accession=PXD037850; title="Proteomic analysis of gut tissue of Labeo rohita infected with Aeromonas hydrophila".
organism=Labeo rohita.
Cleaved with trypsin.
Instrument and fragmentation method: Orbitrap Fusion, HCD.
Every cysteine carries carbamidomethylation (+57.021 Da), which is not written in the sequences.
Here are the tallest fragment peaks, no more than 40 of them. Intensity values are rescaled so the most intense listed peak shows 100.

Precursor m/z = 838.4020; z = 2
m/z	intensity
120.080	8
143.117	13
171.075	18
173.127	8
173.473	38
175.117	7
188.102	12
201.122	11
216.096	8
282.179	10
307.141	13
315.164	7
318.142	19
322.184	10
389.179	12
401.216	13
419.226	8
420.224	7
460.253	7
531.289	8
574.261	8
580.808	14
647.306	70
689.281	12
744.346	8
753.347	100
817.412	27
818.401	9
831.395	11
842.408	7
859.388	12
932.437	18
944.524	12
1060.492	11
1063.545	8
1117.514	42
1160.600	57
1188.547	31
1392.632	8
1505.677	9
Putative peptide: GLP[Oxidation]GFAGQDGLP[Oxidation]GGTGSR
ID confidence: 75%
Other candidates: n/a
Measured neutral mass: 1674.789 Da
Fragment annotation:
753.35  y16^2+
647.31  y7
1117.51  y12
1188.55  y13
817.41  y9
318.14  internal P[Oxidation]GF
932.44  y10
171.08  internal P[Oxidation]G
143.12  a2
389.18  internal P[Oxidation]GFA
859.39  b9
831.40  a9
1060.49  y11
1505.68  y16
1392.63  y15
120.08  immonium F
216.10  internal GGT
744.35  y16-H2O^2+
574.26  internal P[Oxidation]GFAGQ
175.12  y1